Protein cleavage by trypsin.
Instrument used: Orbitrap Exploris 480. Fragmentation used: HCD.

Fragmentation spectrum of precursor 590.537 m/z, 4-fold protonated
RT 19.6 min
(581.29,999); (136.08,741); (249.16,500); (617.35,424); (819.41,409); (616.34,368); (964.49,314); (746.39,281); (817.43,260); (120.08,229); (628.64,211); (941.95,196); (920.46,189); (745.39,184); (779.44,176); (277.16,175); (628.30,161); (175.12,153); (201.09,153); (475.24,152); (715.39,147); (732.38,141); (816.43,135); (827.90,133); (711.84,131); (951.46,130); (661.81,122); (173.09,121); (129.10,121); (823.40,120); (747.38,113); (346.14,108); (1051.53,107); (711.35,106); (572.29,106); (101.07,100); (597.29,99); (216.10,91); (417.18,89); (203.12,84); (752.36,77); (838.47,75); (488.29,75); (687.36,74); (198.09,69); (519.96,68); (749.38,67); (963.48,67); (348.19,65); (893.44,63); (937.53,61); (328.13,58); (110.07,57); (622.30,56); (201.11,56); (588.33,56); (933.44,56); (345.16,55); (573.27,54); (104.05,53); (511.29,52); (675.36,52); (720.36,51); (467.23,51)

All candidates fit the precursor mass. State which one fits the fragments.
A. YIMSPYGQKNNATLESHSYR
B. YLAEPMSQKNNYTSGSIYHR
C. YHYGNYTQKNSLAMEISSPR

Candidate B.

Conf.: 99%
Assignments: 101.07 Q immonium, 104.05 M immonium, 110.07 H immonium, 136.08 Y immonium, 175.12 y(1), 249.16 a(2), 277.16 b(2), 348.19 b(3), 475.24 y(3), 572.29 int(PMSQK), 573.27 b(10)-NH3 2+, 588.33 y(4), 628.30 y(16) 3+, 628.64 y(16) 3+ M+1, 675.36 y(5), 711.35 y(12)-H2O 2+, 711.84 y(12)-NH3 2+, 720.36 y(12) 2+, 732.38 y(6), 819.41 y(7), 827.90 y(14) 2+, 920.46 y(8), 933.44 y(16)-NH3 2+, 941.95 y(16) 2+
Probable second peptide in the scan: QSFAEGAALER/2 at m/z 589.80, with 216.10 b(2), 488.29 y(4), 616.34 y(6), 745.39 y(7), 816.43 y(8)